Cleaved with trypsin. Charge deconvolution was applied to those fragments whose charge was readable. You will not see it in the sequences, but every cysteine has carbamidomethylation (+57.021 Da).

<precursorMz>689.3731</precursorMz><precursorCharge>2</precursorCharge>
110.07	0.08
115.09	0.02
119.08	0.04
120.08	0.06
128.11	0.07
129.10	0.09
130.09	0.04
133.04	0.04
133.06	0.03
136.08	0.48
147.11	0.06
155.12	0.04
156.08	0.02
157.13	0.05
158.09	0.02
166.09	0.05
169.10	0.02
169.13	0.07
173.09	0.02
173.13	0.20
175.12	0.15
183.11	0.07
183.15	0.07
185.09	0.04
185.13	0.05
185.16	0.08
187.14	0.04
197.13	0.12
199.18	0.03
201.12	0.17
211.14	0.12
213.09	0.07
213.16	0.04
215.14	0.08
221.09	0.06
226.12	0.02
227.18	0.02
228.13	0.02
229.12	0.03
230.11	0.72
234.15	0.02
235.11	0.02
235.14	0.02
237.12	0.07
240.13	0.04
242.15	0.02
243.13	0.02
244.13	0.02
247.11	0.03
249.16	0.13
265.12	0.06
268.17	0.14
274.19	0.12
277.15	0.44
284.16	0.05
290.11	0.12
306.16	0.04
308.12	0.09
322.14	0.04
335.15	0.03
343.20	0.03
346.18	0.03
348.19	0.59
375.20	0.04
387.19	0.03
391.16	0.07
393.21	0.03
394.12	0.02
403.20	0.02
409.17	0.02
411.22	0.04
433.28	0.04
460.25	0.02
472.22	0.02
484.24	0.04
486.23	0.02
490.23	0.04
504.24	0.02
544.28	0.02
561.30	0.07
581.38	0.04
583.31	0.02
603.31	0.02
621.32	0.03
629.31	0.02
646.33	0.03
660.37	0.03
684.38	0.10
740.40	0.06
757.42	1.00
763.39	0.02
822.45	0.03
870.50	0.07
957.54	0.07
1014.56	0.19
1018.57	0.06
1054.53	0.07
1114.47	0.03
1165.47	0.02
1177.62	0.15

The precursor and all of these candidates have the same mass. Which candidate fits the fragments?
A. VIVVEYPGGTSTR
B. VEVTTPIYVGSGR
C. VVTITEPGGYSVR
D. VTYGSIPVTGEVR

VTYGSIPVTGEVR, option D. The b and y ions that match come to 2 for A, 2 for B, 2 for C and 12 for D.

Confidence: confident, 99%
Fragment ions: imm(Y) at 136.08 | y1-NH3 at 158.09 | a2 at 173.13 | y1 at 175.12 | b2-H2O at 183.11 | b2 at 201.12 | y2 at 274.19 | YGS-H2O internal at 290.11 | YGS internal at 308.12 | TYG internal at 322.14 | b3-H2O at 346.18 | VTGE internal at 387.19 | b4-H2O at 403.20 | TYGS internal at 409.17 | y4 at 460.25 | PVTGE internal at 484.24 | b5-H2O at 490.23 | y5 at 561.30 | PVTGEV internal at 583.31 | b6-H2O at 603.31 | b6 at 621.32 | y6 at 660.37 | y7-NH3 at 740.40 | y7 at 757.42 | y8 at 870.50 | y9 at 957.54 | y10 at 1014.56 | y11 at 1177.62